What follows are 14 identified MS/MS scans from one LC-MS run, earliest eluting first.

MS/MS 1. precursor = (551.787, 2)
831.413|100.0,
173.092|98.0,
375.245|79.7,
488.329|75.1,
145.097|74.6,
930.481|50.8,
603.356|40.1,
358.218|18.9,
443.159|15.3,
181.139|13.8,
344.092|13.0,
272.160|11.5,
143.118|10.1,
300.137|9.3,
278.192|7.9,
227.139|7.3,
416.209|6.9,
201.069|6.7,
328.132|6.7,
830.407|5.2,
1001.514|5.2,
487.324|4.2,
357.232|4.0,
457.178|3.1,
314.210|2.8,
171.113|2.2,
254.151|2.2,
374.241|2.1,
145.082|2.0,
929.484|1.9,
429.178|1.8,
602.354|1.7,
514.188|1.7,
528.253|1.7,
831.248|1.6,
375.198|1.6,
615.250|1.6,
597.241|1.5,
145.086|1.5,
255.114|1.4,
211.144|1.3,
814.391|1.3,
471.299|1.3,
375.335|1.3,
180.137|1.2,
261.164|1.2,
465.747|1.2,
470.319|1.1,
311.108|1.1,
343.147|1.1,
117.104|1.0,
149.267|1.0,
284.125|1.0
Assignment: TAVC[+125.0477]DIPPR[+6.0201]
How sure: fairly high
Annotated peaks:
y1 181.139
y2 278.192
y3 375.245
y4 488.329
y5 603.356
y6 831.413
y6++ 416.209
y7 930.481
y7++ 465.747
y8 1001.514
b2 173.092
b3 272.160
b5 615.250
y2-NH3 261.164
y3-H2O 357.232
y3-NH3 358.218
y4-H2O 470.319
y4-NH3 471.299
y6-NH3 814.391
b3-H2O 254.151
a2 145.097
int(AV-CO) 143.118
int(AV) 171.113
int(IP) 211.144
int(VC[+125.0477]-CO) 300.137
int(VC[+125.0477]) 328.132
int(C[+125.0477]D) 344.092
int(VC[+125.0477]D) 443.159
int(C[+125.0477]DI) 457.178

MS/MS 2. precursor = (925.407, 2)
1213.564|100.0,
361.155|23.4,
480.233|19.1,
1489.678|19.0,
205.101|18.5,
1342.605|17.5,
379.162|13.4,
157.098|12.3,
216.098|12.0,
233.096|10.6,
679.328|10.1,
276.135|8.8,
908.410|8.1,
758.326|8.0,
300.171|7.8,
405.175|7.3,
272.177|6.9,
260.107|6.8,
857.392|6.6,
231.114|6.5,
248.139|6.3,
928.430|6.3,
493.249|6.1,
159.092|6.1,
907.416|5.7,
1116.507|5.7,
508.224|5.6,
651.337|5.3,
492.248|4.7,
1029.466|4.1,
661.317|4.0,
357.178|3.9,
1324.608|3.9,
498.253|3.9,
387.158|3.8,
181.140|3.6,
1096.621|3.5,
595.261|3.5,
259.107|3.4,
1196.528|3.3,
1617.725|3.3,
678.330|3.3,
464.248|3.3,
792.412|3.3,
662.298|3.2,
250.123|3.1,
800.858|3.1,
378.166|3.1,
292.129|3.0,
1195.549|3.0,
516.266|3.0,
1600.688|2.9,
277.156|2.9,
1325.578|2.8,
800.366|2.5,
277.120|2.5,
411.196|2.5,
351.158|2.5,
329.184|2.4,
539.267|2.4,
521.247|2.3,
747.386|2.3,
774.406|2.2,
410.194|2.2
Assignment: TMQFEPSTAVYDAC[+125.0477]R[+6.0201]
How sure: fairly high
Annotated peaks:
y1 181.140
y3 480.233
y4 595.261
y5 758.326
y6 857.392
y7 928.430
y9 1116.507
y10 1213.564
y11 1342.605
y12 1489.678
y13 1617.725
b2 233.096
b3 361.155
b4 508.224
y10-H2O 1195.549
y10-NH3 1196.528
y11-NH3 1325.578
y13-H2O++ 800.366
y13-NH3++ 800.858
a2 205.101
int(QF-CO) 248.139
int(FE-H2O) 259.107
int(MQ) 260.107
int(QF) 276.135
int(FE) 277.120
int(PSTA) 357.178
int(VYD) 378.166
int(QFE) 405.175

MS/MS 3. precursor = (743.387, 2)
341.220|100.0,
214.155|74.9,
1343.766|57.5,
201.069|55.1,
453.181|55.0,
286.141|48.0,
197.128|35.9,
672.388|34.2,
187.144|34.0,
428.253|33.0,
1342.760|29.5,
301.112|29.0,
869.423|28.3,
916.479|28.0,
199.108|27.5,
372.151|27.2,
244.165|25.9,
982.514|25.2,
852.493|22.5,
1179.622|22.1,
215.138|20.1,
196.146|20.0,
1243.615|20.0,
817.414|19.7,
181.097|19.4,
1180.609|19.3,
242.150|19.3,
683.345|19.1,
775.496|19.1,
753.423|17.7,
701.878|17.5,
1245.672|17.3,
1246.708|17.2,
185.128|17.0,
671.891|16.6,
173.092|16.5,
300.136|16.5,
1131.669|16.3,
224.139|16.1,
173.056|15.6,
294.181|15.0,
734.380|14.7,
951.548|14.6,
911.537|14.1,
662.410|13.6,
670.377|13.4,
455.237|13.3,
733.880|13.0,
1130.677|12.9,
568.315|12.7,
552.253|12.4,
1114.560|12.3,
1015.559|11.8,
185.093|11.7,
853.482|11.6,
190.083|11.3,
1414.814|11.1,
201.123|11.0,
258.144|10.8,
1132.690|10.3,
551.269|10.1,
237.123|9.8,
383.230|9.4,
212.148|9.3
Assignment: QIC[+125.0477]VVM[+15.9949]LESPPK as its M+1 isotope
How sure: fairly high
Annotated peaks:
y2 244.165
y3 341.220
y4 428.253
y6 670.377
y7 817.414
y8 916.479
y9 1015.559
y10 1243.615
b2 242.150
y9-CH4SO 951.548
b2-H2O 224.139
b3-NH3 453.181
b4-H2O 551.269
b4-NH3 552.253
a2 214.155
prec-H2O++ 733.880
prec-H2O++ isotope 734.380

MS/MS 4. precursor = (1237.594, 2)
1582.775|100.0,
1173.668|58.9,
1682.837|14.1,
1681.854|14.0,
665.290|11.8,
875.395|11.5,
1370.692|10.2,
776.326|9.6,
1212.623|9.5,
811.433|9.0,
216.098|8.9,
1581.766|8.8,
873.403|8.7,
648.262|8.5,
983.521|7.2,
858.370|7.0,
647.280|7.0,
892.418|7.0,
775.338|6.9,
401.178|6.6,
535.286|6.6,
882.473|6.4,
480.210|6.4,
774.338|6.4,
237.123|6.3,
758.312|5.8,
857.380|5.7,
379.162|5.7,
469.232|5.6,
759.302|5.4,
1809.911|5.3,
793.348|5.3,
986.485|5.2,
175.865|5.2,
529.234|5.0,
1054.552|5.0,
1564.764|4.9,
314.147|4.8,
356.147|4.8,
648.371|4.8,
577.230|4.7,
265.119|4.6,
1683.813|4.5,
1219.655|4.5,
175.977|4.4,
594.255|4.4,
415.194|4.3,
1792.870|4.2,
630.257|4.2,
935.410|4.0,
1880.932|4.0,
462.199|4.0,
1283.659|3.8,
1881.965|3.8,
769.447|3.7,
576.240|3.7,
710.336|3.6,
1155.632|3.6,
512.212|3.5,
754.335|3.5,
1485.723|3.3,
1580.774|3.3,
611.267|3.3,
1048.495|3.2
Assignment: TYNTNAQVPDSAGTATAYLC[+125.0477]GVK[+4.0251]
How sure: fairly high
Annotated peaks:
y4 535.286
y5 648.371
y6 811.433
y7 882.473
y8 983.521
y9 1054.552
y11 1212.623
y12 1283.659
y13 1370.692
y14 1485.723
y15 1582.775
y16 1681.854
y17 1809.911
y18 1880.932
b2 265.119
b3 379.162
b4 480.210
b5 594.255
b6 665.290
b7 793.348
b8 892.418
y15-H2O 1564.764
y17-NH3 1792.870
b4-H2O 462.199
b5-H2O 576.240
b5-NH3 577.230
b6-H2O 647.280
b6-NH3 648.262
b7-H2O 775.338
b7-NH3 776.326
b8-NH3 875.395
a2 237.123
int(NT) 216.098
int(NAQ) 314.147
int(NTNA) 401.178
int(TNAQ) 415.194

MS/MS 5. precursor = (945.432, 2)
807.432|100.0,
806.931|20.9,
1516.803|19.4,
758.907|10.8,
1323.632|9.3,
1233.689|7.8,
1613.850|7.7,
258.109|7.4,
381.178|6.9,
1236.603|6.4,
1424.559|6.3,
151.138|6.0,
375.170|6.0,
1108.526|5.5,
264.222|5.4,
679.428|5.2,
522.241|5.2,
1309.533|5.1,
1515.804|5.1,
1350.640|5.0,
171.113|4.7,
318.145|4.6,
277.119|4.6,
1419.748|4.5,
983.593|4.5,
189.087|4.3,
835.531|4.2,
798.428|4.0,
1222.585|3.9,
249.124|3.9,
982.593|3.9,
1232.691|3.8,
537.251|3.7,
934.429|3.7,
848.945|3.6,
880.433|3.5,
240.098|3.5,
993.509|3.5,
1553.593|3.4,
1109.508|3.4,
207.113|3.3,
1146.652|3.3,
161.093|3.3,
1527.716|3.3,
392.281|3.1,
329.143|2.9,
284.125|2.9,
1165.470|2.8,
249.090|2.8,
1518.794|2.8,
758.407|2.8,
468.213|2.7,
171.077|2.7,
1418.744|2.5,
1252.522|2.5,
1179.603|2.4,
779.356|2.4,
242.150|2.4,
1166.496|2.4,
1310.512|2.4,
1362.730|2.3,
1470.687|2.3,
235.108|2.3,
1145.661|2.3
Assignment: M[+15.9949]TNGFSGADLTEIC[+125.0477]QR[+6.0201]
How sure: fairly high
Annotated peaks:
y3 537.251
y6 880.433
y7 993.509
y8 1108.526
y10 1236.603
y11 1323.632
y12 1470.687
y13 1527.716
b2 249.090

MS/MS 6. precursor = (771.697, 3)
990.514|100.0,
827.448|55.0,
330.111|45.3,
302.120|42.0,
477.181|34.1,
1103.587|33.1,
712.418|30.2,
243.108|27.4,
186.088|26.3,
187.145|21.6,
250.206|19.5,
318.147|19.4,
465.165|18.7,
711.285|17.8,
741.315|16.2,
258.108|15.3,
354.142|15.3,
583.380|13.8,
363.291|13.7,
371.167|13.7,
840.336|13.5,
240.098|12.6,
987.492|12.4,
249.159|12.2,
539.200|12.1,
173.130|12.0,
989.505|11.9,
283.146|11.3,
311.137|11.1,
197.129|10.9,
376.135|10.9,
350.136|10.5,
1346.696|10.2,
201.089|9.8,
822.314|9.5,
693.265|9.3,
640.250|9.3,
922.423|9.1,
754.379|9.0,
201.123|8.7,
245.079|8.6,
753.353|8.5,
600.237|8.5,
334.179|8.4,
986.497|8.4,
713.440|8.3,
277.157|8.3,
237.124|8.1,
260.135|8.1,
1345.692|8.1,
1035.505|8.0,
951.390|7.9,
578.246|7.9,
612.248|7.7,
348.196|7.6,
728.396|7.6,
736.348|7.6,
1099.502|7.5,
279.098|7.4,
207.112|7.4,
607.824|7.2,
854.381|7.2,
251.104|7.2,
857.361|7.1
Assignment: TC[+125.0477]FYAEQGGQIYDEGYLVK[+4.0251]
How sure: fairly high
Annotated peaks:
y2 250.206
y3 363.291
y5 583.380
y6 712.418
y7 827.448
y8 990.514
y9 1103.587
y12 1345.692
b2 330.111
b3 477.181
b4 640.250
b5 711.285
b6 840.336
y6-NH3++ 348.196
y10-NH3++ 607.824
b5-H2O 693.265
b6-H2O 822.314
a2 302.120
a4 612.248
int(QG) 186.088
int(AE) 201.089
int(EQ-H2O) 240.098
int(QGG) 243.108
int(DE) 245.079
int(IY-CO) 249.159
int(YD-CO) 251.104
int(EQ) 258.108
int(IY) 277.157
int(YD) 279.098
int(GYL) 334.179
int(EGY) 350.136
int(QGGQ) 371.167
int(C[+125.0477]F) 376.135
int(YDEG) 465.165
int(C[+125.0477]FY) 539.200
y12 isotope 1346.696

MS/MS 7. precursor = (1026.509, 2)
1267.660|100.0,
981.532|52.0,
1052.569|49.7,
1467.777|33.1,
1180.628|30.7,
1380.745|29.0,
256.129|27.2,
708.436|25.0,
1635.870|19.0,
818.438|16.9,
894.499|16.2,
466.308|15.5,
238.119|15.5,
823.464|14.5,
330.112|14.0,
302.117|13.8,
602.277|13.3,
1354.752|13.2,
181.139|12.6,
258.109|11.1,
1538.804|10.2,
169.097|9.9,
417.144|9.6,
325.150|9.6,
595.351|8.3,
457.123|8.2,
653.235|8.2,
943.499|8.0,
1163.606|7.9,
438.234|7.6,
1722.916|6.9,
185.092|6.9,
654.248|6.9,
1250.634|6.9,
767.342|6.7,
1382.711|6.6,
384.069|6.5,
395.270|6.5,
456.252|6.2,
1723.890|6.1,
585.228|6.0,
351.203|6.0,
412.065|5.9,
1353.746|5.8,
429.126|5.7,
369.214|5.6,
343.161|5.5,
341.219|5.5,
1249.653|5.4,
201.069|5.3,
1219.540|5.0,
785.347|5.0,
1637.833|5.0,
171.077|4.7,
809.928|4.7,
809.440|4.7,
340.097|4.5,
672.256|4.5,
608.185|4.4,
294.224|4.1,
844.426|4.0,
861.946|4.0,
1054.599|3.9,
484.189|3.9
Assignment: TC[+125.0477]SPASLSQASADLEATLR[+6.0201]
How sure: fairly high
Annotated peaks:
y1 181.139
y2 294.224
y3 395.270
y4 466.308
y5 595.351
y6 708.436
y7 823.464
y8 894.499
y9 981.532
y10 1052.569
y11 1180.628
y12 1267.660
y13 1380.745
y14 1467.777
y15 1538.804
y16 1635.870
y16++ 818.438
y17++ 861.946
b2 330.112
b3 417.144
b7 785.347
y11-NH3 1163.606
y12-H2O 1249.653
y12-NH3 1250.634
y16-NH3++ 809.928
b7-H2O 767.342
a2 302.117
int(PA) 169.097
int(SP) 185.092
int(SPA-H2O) 238.119
int(SPA) 256.129
int(SPAS) 343.161
int(PASL) 369.214
int(C[+125.0477]SPA) 484.189

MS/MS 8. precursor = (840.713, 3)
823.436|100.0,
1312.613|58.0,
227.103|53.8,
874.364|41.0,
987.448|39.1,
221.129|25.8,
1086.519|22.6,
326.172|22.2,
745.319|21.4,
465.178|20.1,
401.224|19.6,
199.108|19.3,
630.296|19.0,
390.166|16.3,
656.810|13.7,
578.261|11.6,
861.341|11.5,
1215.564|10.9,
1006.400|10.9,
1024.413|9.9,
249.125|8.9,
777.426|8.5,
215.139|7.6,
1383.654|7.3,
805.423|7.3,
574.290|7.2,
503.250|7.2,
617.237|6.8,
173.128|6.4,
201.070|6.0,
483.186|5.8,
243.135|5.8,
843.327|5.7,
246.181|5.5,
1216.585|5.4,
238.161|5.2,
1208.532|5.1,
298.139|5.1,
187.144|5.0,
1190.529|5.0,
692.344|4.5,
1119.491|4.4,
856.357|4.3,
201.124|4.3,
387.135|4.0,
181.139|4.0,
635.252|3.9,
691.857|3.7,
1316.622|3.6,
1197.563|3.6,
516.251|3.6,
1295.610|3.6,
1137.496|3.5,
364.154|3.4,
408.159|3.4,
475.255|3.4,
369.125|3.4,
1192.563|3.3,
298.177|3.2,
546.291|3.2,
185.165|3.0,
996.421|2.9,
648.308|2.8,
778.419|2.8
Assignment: TFC[+125.0477]GTPEYLAPEVLEDNDYGR[+6.0201]
How sure: fairly high
Annotated peaks:
y1 181.139
y2 238.161
y3 401.224
y4 516.251
y5 630.296
y6 745.319
y7 874.364
y8 987.448
y9 1086.519
y10 1215.564
y11 1312.613
y11++ 656.810
y12 1383.654
b2 249.125
b5 635.252
b7 861.341
b8 1024.413
b9 1137.496
b10 1208.532
y7-H2O 856.357
b5-H2O 617.237
b8-H2O 1006.400
b9-H2O 1119.491
b10-H2O 1190.529
a2 221.129
a8 996.421
int(TP) 199.108
int(LE-CO) 215.139
int(PE) 227.103
int(LE) 243.135
int(APE) 298.139
int(PEV) 326.172
int(C[+125.0477]GT-H2O) 369.125
int(C[+125.0477]GT) 387.135
int(PEY) 390.166
int(PEYL) 503.250
int(PEYLA) 574.290

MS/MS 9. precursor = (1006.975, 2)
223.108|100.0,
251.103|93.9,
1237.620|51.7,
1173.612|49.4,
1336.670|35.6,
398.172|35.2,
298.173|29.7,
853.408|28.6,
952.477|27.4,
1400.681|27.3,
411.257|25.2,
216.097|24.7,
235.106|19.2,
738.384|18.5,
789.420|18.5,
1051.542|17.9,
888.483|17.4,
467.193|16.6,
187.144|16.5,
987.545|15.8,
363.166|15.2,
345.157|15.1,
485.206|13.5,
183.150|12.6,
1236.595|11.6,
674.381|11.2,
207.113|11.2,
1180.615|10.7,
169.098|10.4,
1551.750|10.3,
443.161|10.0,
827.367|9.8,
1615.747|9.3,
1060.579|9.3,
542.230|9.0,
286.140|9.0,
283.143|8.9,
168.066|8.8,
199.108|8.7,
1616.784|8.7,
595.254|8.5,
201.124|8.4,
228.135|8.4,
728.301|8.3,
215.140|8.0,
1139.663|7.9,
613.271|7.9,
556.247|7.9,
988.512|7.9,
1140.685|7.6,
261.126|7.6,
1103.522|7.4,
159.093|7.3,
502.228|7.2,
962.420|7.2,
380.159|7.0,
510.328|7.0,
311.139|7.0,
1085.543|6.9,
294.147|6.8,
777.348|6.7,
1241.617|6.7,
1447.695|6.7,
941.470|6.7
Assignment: SYFSQYGEVVDC[+125.0477]VIM[+15.9949]K[+4.0251]
How sure: fairly high
Annotated peaks:
y2 298.173
y3 411.257
y4 510.328
y5 738.384
y6 853.408
y7 952.477
y8 1051.542
y10 1237.620
y11 1400.681
y13 1615.747
b2 251.103
b3 398.172
b4 485.206
b5 613.271
y5-CH4SO 674.381
y7-CH4SO 888.483
y8-CH4SO 987.545
y10-CH4SO 1173.612
y11-CH4SO 1336.670
b3-H2O 380.159
b4-H2O 467.193
b5-H2O 595.254
a2 223.108
int(FS-CO) 207.113
int(SQ) 216.097
int(FS) 235.106
int(IM[+15.9949]) 261.126
int(YF-CO) 283.143
int(GEV) 286.140
int(YF) 311.139
int(FSQ-H2O) 345.157
int(FSQ) 363.166
int(VDC[+125.0477]) 443.161
int(VVDC[+125.0477]) 542.230
int(DC[+125.0477]VI) 556.247

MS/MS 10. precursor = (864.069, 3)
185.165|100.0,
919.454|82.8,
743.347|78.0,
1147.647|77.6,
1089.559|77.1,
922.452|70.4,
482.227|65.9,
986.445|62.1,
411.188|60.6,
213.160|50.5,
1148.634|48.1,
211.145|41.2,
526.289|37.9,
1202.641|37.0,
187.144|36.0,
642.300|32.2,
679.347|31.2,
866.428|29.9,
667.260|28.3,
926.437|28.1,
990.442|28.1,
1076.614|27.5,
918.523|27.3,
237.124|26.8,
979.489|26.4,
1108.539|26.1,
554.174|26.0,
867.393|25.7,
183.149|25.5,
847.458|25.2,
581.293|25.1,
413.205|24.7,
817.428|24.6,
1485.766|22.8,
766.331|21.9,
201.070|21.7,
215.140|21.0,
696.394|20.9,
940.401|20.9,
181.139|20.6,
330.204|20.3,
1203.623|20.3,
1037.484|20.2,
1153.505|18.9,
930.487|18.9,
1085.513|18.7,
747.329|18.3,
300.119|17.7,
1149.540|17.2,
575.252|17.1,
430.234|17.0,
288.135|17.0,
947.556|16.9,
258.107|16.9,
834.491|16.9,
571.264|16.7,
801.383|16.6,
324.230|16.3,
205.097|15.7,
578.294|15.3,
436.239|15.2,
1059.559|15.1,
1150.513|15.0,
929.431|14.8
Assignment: LVSSPC[+125.0477]C[+125.0477]IVTSTYGWTANM[+15.9949]ER[+6.0201]
How sure: fairly high
Annotated peaks:
y1 181.139
y4 571.264
y5 642.300
y6 743.347
y7 929.431
y8 986.445
y9++ 575.252
b2 213.160
b7 940.401
y6-CH4SO 679.347
y8-CH4SO 922.452
y9-CH4SO 1085.513
a2 185.165
int(PC[+125.0477]C[+125.0477]) 554.174
int(PC[+125.0477]C[+125.0477]I) 667.260
int(PC[+125.0477]C[+125.0477]IV) 766.331

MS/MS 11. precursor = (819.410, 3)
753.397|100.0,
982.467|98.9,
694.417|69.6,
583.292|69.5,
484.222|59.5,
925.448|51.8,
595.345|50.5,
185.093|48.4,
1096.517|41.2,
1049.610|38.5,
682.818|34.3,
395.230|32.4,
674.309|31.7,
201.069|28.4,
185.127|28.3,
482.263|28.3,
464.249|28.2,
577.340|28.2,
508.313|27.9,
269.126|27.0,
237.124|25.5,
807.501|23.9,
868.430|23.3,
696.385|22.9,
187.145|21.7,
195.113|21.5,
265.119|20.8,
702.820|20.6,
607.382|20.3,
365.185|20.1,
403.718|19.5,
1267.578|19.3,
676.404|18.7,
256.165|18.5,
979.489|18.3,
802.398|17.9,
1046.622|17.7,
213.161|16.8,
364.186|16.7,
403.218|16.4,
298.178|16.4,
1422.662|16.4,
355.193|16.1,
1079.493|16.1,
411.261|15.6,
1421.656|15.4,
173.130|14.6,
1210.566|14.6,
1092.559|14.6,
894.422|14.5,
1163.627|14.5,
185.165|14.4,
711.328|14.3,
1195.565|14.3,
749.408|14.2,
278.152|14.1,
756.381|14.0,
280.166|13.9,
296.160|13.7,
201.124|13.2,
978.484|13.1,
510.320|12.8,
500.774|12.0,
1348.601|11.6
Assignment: SPPTVLVIC[+125.0477]GPGNNGGDGLVC[+125.0477]AR[+10.0083]
How sure: fairly high
Annotated peaks:
y1 185.127
y2 256.165
y3 484.222
y4 583.292
y5 696.385
y6 753.397
y7 868.430
y8 925.448
y9 982.467
y10 1096.517
y11 1210.566
y12 1267.578
y13++ 682.818
y14 1421.656
y14++ 711.328
b2 185.093
b5 482.263
b6 595.345
b7 694.417
b8 807.501
y10-NH3 1079.493
y13-NH3++ 674.309
y14-NH3++ 702.820
b4-H2O 365.185
b5-H2O 464.249
b6-H2O 577.340
b7-H2O 676.404
int(TV-CO) 173.130
int(VL-CO) 185.165
int(PP) 195.113
int(TV) 201.124
int(VL) 213.161
int(PGN) 269.126
int(PPT-H2O) 278.152
int(PTV-H2O) 280.166
int(PPT) 296.160
int(PTV) 298.178
int(PPTV) 395.230
int(PTVL) 411.261
int(PPTVL) 508.313
int(PPTVLV) 607.382
y14 isotope 1422.662

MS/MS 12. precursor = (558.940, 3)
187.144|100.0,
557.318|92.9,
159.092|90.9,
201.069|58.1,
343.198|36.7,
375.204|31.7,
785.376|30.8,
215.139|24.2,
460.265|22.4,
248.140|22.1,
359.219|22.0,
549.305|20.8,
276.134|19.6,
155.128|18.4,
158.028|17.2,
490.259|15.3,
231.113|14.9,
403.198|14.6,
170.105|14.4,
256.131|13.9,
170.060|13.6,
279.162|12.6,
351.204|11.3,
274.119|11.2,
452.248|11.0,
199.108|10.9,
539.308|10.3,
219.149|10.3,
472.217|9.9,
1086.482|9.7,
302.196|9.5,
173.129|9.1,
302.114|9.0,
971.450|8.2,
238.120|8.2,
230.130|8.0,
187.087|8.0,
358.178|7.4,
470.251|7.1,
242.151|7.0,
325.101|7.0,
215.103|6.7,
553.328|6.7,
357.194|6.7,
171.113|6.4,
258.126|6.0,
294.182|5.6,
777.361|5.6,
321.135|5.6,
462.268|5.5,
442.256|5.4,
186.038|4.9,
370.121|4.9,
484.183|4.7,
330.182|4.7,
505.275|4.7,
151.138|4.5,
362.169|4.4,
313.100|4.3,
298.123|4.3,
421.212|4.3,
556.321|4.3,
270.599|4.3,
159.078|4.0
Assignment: TIQFVDWC[+125.0477]PTGFK[+8.0142]
How sure: fairly high
Annotated peaks:
y1 155.128
y2 302.196
y3 359.219
y4 460.265
y5 557.318
y5++ 279.162
y6 785.376
y7 971.450
y8 1086.482
b2 215.139
b3 343.198
y4-H2O 442.256
y5-H2O 539.308
a2 187.144
int(TG) 159.078
int(PT-CO) 171.113
int(PT) 199.108
int(VD) 215.103
int(PTG-H2O) 238.120
int(IQ) 242.151
int(QF-CO) 248.140
int(PTG) 256.131
int(DW-CO) 274.119
int(QF) 276.134
int(DW) 302.114
int(FVD) 362.169
int(QFV) 375.204
int(PTGF) 403.198
W immonium 159.092

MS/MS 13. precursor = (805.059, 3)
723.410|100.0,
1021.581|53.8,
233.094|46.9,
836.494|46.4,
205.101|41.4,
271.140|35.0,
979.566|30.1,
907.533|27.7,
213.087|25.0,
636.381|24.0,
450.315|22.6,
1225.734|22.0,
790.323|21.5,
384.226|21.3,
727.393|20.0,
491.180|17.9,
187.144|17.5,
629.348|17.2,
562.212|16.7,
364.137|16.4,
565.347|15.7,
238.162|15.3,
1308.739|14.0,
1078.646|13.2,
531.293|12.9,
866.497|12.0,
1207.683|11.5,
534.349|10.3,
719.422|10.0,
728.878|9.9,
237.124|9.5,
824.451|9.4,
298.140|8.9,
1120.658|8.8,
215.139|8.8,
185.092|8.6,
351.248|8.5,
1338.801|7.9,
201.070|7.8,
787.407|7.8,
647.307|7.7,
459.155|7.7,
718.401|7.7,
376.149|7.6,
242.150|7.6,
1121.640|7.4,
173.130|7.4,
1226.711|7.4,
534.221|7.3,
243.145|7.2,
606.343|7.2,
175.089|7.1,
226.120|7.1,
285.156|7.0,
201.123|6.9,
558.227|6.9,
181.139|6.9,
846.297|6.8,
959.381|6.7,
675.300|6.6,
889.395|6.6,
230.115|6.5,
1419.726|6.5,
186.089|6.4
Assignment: TMMAC[+125.0477]GGSIQTSVNALSADVLGR[+6.0201]
How sure: fairly high
Annotated peaks:
y1 181.139
y2 238.162
y3 351.248
y4 450.315
y5 565.347
y6 636.381
y7 723.410
y8 836.494
y9 907.533
y10 1021.581
y11 1120.658
y12 1207.683
y13 1308.739
b2 233.094
b3 364.137
y14-NH3 1419.726
b8-H2O 846.297
b9-H2O 959.381
a2 205.101
int(SI-CO) 173.130
int(NA) 186.089
int(SI) 201.123
int(QT) 230.115
int(IQ) 242.150
int(VNA) 285.156

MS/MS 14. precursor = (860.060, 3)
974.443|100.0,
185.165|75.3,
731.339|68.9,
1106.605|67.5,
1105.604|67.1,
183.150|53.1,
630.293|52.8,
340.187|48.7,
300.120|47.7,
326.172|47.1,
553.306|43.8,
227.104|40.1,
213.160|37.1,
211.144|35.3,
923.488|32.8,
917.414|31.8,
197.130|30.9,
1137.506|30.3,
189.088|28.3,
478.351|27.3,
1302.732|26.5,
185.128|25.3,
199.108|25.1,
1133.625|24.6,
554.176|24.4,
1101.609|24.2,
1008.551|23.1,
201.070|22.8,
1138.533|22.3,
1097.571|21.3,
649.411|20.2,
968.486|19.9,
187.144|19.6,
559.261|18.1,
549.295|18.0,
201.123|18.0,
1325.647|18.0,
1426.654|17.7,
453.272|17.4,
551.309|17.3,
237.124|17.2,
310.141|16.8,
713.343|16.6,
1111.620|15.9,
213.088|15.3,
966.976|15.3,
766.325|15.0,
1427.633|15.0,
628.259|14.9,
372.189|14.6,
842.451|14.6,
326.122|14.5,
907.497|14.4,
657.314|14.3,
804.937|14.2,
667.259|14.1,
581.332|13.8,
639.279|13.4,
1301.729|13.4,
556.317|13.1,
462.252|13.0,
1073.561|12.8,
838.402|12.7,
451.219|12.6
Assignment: LVSSPC[+125.0477]C[+125.0477]IVTSTYGWTANMER[+10.0083]
How sure: fairly high
Annotated peaks:
y1 185.128
y4 559.261
y5 630.293
y6 731.339
y7 917.414
y8 974.443
y9 1137.506
b2 213.160
a2 185.165
int(PC[+125.0477]C[+125.0477]) 554.176
int(PC[+125.0477]C[+125.0477]I) 667.259
int(PC[+125.0477]C[+125.0477]IV) 766.325

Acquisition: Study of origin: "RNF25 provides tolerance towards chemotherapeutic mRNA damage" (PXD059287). The biological source of the sample is Homo sapiens. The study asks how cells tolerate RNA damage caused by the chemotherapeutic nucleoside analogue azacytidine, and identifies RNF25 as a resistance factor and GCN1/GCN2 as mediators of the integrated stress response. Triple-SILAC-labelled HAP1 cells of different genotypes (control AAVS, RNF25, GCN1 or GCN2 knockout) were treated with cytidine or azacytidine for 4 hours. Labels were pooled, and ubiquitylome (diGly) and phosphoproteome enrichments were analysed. SILAC HAP1 lysates (RIPA, 500 mM NaCl, sonication) pooled 1:1:1, acetone precipitated, trypsin digested; diGly antibody or TiO2 enrichment, SCX fractionation, StageTips; nanoLC C18 55 cm, DDA top15 HCD on Orbitrap. Sample details: strain: HAP1; material: cells; dose: 5 µM; time: 4 hours; extract: diGly (ubiquitin remnant) peptide enrichment. The peptides result from digestion with trypsin. Spectra were acquired by HCD fragmentation; the instrument was Q Exactive Plus.